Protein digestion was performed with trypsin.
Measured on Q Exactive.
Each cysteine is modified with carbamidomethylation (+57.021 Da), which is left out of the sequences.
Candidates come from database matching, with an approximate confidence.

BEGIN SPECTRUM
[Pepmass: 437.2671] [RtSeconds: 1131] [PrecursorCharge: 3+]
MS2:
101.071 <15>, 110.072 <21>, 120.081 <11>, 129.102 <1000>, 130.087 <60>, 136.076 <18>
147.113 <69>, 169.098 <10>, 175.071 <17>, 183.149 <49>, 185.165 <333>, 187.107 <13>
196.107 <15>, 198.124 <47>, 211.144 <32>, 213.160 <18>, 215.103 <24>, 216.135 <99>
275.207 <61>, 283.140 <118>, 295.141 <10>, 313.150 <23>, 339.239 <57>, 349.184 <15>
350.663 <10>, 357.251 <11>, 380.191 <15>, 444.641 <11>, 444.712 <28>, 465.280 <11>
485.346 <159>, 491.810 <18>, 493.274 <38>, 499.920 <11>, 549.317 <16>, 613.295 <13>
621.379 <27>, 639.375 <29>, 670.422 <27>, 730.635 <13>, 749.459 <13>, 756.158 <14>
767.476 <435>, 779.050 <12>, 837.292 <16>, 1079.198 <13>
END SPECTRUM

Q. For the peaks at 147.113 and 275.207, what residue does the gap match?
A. Peak-to-peak difference 128.094; matches lysine (K), residue mass 128.095.

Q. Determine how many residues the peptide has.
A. Residue count: 12.

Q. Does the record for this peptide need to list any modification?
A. No.

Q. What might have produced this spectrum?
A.
1. LVDSKPGQPIKK	near certain, 99%

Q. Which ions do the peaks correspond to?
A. y1 +K = 147.113; y2 +K = 275.207; y4 +PI = 485.346; y6 +GQ = 670.422; y7 +P = 767.476; y9^2+ +SK = 491.810; y10^2+ +D = 549.317; b2 +LV = 213.160; y1-18 = 129.102; y1-17 = 130.087; a2 = 185.165; internal PGQ = 283.140; internal PIK = 339.239; internal PGQP = 380.191; internal PGQPI = 493.274; imm(Q) = 101.071

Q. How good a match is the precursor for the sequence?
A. m/z calculated: 437.2661. Resulting error: +2.2 ppm.